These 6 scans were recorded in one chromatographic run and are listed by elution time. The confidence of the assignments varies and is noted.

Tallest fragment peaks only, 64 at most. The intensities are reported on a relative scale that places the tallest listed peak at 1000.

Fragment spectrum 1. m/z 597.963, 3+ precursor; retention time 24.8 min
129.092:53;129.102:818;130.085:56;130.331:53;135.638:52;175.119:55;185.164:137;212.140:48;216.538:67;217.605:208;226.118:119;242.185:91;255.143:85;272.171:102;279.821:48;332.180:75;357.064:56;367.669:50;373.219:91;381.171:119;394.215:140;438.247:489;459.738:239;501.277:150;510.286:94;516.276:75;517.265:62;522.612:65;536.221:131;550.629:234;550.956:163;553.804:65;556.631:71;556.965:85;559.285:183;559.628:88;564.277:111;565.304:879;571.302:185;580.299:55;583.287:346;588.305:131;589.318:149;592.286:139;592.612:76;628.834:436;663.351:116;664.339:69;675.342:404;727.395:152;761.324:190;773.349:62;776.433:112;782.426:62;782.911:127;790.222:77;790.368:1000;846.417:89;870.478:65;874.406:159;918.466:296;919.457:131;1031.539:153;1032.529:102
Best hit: TPRT(+79.97)PQLKDSSQTPR - more likely than not or T(+79.97)PRTPQLKDSSQTPR - less likely
The fragments leave the site open.
What each peak is (top candidate): 175.119 -> y1, 226.118 -> internal PQ, 242.185 -> internal LK, 255.143 -> y2-NH3, 272.171 -> y2, 332.180 -> b6-H3PO4++, 373.219 -> y3, 381.171 -> b6++, 438.247 -> b4-H3PO4, 459.738 -> y8++, 501.277 -> y4, 510.286 -> b9-H3PO4++, 516.276 -> y9++, 536.221 -> b4, 553.804 -> b10-H3PO4++, 564.277 -> y14+++, 565.304 -> parent-H3PO4+++, 571.302 -> y10-H2O++, 580.299 -> y10++, 588.305 -> y5, 592.286 -> parent-NH3+++, 628.834 -> y11++, 663.351 -> b6-H3PO4, 675.342 -> y6, 761.324 -> b6, 773.349 -> y7-NH3, 776.433 -> b7-H3PO4, 790.368 -> y7, 846.417 -> a7, 874.406 -> b7, 918.466 -> y8, 1031.539 -> y9

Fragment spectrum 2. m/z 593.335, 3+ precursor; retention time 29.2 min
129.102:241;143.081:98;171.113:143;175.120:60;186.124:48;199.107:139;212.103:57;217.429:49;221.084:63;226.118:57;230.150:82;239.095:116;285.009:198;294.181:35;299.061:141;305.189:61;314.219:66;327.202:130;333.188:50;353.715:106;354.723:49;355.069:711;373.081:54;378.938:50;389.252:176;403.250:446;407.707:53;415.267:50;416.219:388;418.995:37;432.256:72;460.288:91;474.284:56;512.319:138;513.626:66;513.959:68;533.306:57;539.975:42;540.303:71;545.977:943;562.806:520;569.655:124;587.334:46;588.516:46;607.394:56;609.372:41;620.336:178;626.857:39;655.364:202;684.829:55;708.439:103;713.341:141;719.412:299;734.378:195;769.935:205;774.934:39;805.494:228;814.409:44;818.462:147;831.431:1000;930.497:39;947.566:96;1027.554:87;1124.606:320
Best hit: AAPTKGKPPVPNSTVSAR - almost certain
Share of listed intensity explained: 65% | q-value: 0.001 | Order not shown by the fragments: S16-A17
What each peak is: 143.081 -> b2, 171.113 -> internal PT-CO, 175.120 -> y1, 186.124 -> internal KG, 199.107 -> internal PT, 212.103 -> internal PN, 230.150 -> internal TK, 294.181 -> internal PPV, 314.219 -> internal KGK, 327.202 -> internal PTK, 333.188 -> y3, 407.707 -> y8-NH3++, 415.267 -> internal TKGK, 416.219 -> y8++, 432.256 -> y4, 474.284 -> b10++, 512.319 -> internal PTKGK, 513.626 -> y15+++, 513.959 -> y15+++ M+1, 533.306 -> y5, 545.977 -> y16+++, 562.806 -> y11++, 569.655 -> y17+++, 587.334 -> parent-H2O+++, 609.372 -> internal PTKGKP, 620.336 -> y6, 626.857 -> y12++, 655.364 -> y13++, 719.412 -> y14++, 734.378 -> y7, 769.935 -> y15++, 814.409 -> y8-NH3, 818.462 -> y16++, 831.431 -> y8, 930.497 -> y9, 947.566 -> b10, 1027.554 -> y10, 1124.606 -> y11

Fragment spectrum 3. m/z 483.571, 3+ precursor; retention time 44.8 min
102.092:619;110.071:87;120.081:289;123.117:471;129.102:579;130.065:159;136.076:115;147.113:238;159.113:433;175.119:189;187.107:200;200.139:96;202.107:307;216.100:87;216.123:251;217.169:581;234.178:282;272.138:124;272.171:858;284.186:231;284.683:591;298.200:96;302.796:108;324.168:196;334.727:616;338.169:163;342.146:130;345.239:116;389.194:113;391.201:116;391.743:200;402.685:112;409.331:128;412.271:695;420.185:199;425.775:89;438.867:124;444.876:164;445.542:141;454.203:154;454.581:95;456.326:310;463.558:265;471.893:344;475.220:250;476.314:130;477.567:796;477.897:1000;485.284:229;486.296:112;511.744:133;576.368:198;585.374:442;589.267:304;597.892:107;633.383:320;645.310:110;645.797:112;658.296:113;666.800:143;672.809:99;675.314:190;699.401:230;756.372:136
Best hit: unidentified

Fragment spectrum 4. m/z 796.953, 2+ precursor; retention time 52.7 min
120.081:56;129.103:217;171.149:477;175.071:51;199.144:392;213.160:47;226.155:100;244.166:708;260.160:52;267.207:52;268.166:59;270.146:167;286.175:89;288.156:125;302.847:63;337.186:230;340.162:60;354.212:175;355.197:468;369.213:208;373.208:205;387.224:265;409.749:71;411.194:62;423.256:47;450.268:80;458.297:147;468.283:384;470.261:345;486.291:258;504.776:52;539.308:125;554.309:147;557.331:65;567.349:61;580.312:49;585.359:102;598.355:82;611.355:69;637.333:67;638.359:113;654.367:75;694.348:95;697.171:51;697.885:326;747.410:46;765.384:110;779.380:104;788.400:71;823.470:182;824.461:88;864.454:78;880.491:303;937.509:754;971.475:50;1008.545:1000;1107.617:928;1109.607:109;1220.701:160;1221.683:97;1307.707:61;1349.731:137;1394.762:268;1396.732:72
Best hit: VVSSIVAGGPQKPEPK - almost certain
Share of listed intensity explained: 80% | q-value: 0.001 | Order not shown by the fragments: P10-Q11, P15-K16
What each peak is: 129.103 -> y1-H2O, 171.149 -> a2, 175.071 -> internal SS, 199.144 -> b2, 213.160 -> internal IV, 226.155 -> y2-H2O, 244.166 -> y2, 268.166 -> b3-H2O, 270.146 -> internal SSI-H2O, 286.175 -> b3, 288.156 -> internal SSI, 340.162 -> internal GGPQ, 354.212 -> internal PQK, 355.197 -> b4-H2O, 373.208 -> b4, 387.224 -> internal VSSI, 458.297 -> a5, 468.283 -> b5-H2O, 470.261 -> y4, 486.291 -> b5, 504.776 -> y10++, 554.309 -> y11++, 567.349 -> b6-H2O, 580.312 -> internal PQKPE, 585.359 -> b6, 598.355 -> y5, 654.367 -> y13++, 697.885 -> y14++, 747.410 -> y15++, 823.470 -> y7, 880.491 -> y8, 937.509 -> y9, 1008.545 -> y10, 1107.617 -> y11, 1220.701 -> b13, 1349.731 -> b14, 1394.762 -> y14

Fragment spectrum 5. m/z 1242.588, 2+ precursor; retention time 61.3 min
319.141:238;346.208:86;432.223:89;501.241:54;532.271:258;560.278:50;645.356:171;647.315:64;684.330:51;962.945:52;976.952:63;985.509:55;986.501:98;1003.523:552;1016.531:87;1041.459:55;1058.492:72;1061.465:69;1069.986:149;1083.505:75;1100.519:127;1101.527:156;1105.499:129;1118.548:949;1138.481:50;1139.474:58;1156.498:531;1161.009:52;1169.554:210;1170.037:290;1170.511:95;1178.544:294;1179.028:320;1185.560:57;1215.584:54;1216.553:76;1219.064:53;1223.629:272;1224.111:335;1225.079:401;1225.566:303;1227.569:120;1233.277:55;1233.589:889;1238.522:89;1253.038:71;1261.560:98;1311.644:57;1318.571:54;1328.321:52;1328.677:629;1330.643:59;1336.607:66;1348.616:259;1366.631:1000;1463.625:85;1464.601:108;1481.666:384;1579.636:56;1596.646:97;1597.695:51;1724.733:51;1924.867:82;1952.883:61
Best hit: NGFIQSLKDDPSQSANVLGEAQK with a calcium ion in place of two protons (+37.947 Da); the site is not settled - highly likely
What each peak is: 319.141 -> b3, 346.208 -> y3, 432.223 -> b4, 532.271 -> y5, 560.278 -> b5, 645.356 -> y6, 647.315 -> b6, 962.945 -> y18++, 976.952 -> b18++, 985.509 -> b9-H2O, 986.501 -> b9-NH3, 1003.523 -> b9, 1016.531 -> y10, 1061.465 -> b20-NH3++, 1069.986 -> b20++, 1083.505 -> y20++, 1105.499 -> b21++, 1138.481 -> b10-H2O, 1139.474 -> b10-NH3, 1156.498 -> b10, 1161.009 -> b22-NH3++, 1169.554 -> b22++, 1185.560 -> y22++, 1233.589 -> parent-H2O++, 1311.644 -> y13-NH3, 1328.677 -> y13, 1463.625 -> y14-H2O, 1464.601 -> y14-NH3, 1481.666 -> y14, 1579.636 -> y15-NH3, 1924.867 -> y18, 1952.883 -> b18

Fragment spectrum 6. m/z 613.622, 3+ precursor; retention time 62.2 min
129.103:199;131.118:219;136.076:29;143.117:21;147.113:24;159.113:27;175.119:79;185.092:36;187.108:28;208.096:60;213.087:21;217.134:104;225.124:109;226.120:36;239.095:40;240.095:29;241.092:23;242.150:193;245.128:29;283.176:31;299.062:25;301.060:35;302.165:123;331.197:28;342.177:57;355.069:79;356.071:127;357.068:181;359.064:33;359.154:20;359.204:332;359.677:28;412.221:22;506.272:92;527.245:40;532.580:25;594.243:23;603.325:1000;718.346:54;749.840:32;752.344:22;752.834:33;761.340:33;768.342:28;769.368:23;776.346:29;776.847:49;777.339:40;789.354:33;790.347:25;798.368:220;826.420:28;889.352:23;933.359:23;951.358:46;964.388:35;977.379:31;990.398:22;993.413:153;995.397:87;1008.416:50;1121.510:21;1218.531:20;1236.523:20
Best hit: LQPSSSPETGLDPFPSR + an aluminium ion in place of three protons (+23.958 Da) (site open) - about even
What each peak is: 175.119 -> y1, 185.092 -> internal PS, 213.087 -> internal DP, 225.124 -> b2-NH3, 226.120 -> internal QP, 242.150 -> b2, 245.128 -> y2-NH3, 302.165 -> y5++, 342.177 -> y3-NH3, 359.154 -> internal PSSS, 359.204 -> y3, 359.677 -> y6++, 506.272 -> y4, 603.325 -> y5, 718.346 -> y6, 790.347 -> y15-H2O++, 990.398 -> b10-H2O, 1008.416 -> b10, 1121.510 -> b11, 1218.531 -> b12-H2O, 1236.523 -> b12

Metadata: Material from Mus musculus was analysed. Conditions of this sample: strain: NRAS-mutated mouse melanoma cells; material: cultured melanoma cells; medium: HAM F-12 with 10% fetal bovine serum; extract: anti-ARAF immunoprecipitation, on-bead tryptic digest. Cleavage enzyme: trypsin. Fragmentation: HCD; instrument: Q Exactive HF-X.